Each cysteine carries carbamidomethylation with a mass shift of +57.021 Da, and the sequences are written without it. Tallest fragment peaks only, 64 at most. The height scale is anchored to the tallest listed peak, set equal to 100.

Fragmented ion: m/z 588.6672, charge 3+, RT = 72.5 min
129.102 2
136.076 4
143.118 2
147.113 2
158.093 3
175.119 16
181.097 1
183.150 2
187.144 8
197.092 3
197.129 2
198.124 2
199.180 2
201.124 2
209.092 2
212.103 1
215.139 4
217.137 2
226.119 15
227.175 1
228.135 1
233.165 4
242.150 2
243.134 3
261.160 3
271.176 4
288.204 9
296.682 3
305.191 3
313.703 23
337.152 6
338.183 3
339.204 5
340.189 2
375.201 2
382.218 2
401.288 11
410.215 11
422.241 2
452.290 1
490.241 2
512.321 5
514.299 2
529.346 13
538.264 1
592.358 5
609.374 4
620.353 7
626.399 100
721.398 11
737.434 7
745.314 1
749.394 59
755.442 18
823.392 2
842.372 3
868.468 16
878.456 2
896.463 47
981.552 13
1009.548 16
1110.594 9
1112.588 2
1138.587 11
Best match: VN(-nh3)GRPLEFLEPQILR - 0.70
Peak identities: 175.119 (y1 +R); 288.204 (y2 +L); 401.288 (y3 +I); 529.346 (y4 +Q); 626.399 (y5 +P); 313.703 (y5 2+); 755.442 (y6 +E); 197.092 (b2 +VN(-nh3)); 410.215 (b4 +GR); 620.353 (b6 +PL); 749.394 (b7 +E); 375.201 (b7 2+); 896.463 (b8 +F); 1009.548 (b9 +L); 1138.587 (b10 +E); 158.093 (y1-NH3); 271.176 (y2-NH3); 512.321 (y4-NH3); 609.374 (y5-NH3); 305.191 (y5-NH3 2+); 737.434 (y6-H2O); 490.241 (b5-NH3); 878.456 (b8-H2O); 226.119 (a3); 382.218 (a4); 592.358 (a6); 721.398 (a7); 868.468 (a8); 981.552 (a9); 1110.594 (a10); 199.180 (internal-IL-CO); 215.139 (internal-LE-CO); 227.175 (internal-IL); 233.165 (internal-FL-CO); 242.150 (internal-QI); 243.134 (internal-LE); 261.160 (internal-FL); 339.204 (internal-PQI); 340.189 (internal-PLE); 452.290 (internal-PQIL)

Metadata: Digestion enzyme: trypsin. Fragmentation method: HCD.